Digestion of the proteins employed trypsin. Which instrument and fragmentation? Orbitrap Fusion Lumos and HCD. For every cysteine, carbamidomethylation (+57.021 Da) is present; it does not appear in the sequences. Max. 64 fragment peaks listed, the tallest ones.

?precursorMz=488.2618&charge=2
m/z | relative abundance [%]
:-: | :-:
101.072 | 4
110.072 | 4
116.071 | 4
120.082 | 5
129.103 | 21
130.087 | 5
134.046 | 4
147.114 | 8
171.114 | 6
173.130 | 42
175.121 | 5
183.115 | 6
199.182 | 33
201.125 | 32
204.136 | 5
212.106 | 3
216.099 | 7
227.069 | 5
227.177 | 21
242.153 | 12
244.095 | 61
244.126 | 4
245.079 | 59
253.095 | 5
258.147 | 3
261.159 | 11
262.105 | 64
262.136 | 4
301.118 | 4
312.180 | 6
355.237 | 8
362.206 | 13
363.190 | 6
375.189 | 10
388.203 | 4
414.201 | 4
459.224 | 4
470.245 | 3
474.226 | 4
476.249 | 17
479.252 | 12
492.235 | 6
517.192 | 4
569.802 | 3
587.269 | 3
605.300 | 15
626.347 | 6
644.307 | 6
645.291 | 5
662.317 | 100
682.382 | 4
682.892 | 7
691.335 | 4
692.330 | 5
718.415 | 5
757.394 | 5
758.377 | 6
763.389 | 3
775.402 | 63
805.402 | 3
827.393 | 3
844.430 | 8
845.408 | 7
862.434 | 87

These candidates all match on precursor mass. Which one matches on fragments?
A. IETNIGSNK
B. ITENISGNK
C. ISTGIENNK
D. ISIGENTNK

The answer is D.

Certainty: near certain
Annotated peaks: y1-18 = 129.103 | y1-17 = 130.087 | y1 = 147.114 | internal-IG = 171.114 | a2 = 173.130 | b2-18 = 183.115 | b2 = 201.125 | internal-NT = 216.099 | internal-EN = 244.095 | internal-SIG = 258.147 | y2 = 261.159 | internal-GEN = 301.118 | y3 = 362.206 | y7(2+) = 388.203 | internal-IGEN = 414.201 | y4-17 = 459.224 | y4 = 476.249 | y5 = 605.300 | y6-18 = 644.307 | y6-17 = 645.291 | y6 = 662.317 | y7-18 = 757.394 | y7-17 = 758.377 | y7 = 775.402 | y8-18 = 844.430 | y8-17 = 845.408 | y8 = 862.434